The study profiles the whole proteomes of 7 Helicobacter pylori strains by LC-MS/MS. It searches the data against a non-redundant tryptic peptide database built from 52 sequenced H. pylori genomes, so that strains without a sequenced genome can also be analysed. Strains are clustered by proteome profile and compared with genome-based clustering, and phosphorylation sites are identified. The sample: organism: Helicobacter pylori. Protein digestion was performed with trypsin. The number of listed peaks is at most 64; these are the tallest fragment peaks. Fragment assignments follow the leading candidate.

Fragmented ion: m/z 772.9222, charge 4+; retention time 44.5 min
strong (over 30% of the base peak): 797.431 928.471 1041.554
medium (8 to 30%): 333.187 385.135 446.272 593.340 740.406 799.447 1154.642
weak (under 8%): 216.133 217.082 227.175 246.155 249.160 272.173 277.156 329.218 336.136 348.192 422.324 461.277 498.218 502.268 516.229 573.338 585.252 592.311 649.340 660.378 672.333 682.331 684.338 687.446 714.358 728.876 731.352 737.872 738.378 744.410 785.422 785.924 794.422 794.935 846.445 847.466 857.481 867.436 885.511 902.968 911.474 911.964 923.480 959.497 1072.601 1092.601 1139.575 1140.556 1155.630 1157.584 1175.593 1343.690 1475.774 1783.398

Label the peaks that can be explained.
246.16 y2
333.19 y3
446.27 y4
593.34 y5
740.41 y6
797.43 y7
928.47 y8
1041.55 y9
1154.64 y10
217.08 b2
516.23 b5
731.35 b7
1175.59 b11
794.42 b14++
911.47 b16++
799.45 y14-NH3++
385.14 b4-H2O
498.22 b5-H2O
585.25 b6-H2O
923.48 b9-H2O
1157.58 b11-H2O
672.33 b12-H2O++
728.88 b13-H2O++
785.42 b14-H2O++
867.44 b15-NH3++
902.97 b16-NH3++
959.50 b17-NH3++
216.13 int. SK
227.18 int. IL
249.16 int. LY-CO
277.16 int. LY
329.22 int. ISK
336.14 int. MGF
348.19 int. IFS
461.28 int. ILYA
744.41 int. PIFSWI
785.92 b14-H2O++ 13C

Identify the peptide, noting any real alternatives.
ESADISKPIFSWILYALLLMGFFISAR 0.99

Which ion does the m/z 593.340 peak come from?
The ion y5 accounts for m/z 593.340: the last 5 residues (FISAR), charge 1+.